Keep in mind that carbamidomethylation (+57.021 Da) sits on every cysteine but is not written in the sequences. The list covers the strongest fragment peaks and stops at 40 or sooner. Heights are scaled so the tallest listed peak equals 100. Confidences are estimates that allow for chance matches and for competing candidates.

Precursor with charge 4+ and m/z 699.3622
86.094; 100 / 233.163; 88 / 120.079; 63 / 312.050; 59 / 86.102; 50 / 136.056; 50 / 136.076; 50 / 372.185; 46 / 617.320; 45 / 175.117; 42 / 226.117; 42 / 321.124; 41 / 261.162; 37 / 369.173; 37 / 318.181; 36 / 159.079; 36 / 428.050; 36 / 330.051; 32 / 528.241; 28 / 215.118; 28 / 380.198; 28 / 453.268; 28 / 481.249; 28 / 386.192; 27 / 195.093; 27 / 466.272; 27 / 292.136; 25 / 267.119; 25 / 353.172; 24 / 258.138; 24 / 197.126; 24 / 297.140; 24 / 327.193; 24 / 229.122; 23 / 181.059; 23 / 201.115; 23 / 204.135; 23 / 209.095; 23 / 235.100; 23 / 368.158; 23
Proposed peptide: LFGYAQSGLLSASSATGLPQVENLENK
Confidence: weak, 60%
Other candidates: something unlisted, weak, 40%
Neutral mass: 2793.420 Da
Ion assignments:
86.094; 100 (immonium L/I) / 233.163; 88 (a2) / 120.079; 63 (immonium F) / 312.050; 59 (n/a) / 86.102; 50 (n/a) / 136.056; 50 (n/a) / 136.076; 50 (immonium Y) / 372.185; 46 (y3-H2O) / 617.320; 45 (y5) / 175.117; 42 (n/a) / 226.117; 42 (n/a) / 321.124; 41 (n/a) / 261.162; 37 (b2) / 369.173; 37 (n/a) / 318.181; 36 (b3) / 159.079; 36 (n/a) / 428.050; 36 (n/a) / 330.051; 32 (n/a) / 528.241; 28 (n/a) / 215.118; 28 (n/a) / 380.198; 28 (n/a) / 453.268; 28 (n/a) / 481.249; 28 (b4) / 386.192; 27 (n/a) / 195.093; 27 (n/a) / 466.272; 27 (n/a) / 292.136; 25 (n/a) / 267.119; 25 (n/a) / 353.172; 24 (n/a) / 258.138; 24 (n/a) / 197.126; 24 (n/a) / 297.140; 24 (n/a) / 327.193; 24 (n/a) / 229.122; 23 (n/a) / 181.059; 23 (n/a) / 201.115; 23 (n/a) / 204.135; 23 (n/a) / 209.095; 23 (n/a) / 235.100; 23 (n/a) / 368.158; 23 (int(FGY))

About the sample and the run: In terms of species, the sample is from Klebsiella pneumoniae. Sample details: extract: phosphopeptide enrichment. Digest: trypsin. The peptides were measured on TripleTOF 5600.